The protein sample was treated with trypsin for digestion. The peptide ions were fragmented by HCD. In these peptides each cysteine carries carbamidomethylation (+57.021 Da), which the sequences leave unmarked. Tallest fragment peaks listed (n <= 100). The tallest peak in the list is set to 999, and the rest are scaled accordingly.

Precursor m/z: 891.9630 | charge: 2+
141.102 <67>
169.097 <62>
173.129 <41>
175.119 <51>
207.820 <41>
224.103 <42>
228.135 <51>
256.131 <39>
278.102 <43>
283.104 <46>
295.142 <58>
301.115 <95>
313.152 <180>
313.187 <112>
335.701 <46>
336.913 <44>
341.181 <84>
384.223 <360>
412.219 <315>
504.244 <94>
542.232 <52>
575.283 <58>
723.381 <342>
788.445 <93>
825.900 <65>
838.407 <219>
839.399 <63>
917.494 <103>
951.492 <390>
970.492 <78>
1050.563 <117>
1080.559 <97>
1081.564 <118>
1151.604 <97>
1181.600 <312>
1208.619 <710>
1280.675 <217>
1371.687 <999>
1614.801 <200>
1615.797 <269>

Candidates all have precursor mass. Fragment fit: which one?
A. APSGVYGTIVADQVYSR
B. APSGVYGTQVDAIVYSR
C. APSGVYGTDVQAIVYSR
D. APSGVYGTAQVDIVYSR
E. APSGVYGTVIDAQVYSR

E.

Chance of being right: 90%
Peak annotations: 141.10 a2; 169.10 b2; 175.12 y1; 228.14 a3; 256.13 b3; 295.14 b4-H2O; 313.15 b4; 341.18 internal PSGV; 384.22 a5; 412.22 b5; 504.24 internal PSGVY; 575.28 b6; 723.38 y6; 838.41 y7; 951.49 y8; 1050.56 y9; 1151.60 y10; 1208.62 y11; 1371.69 y12; 1614.80 y15; 1615.80 y15 iso1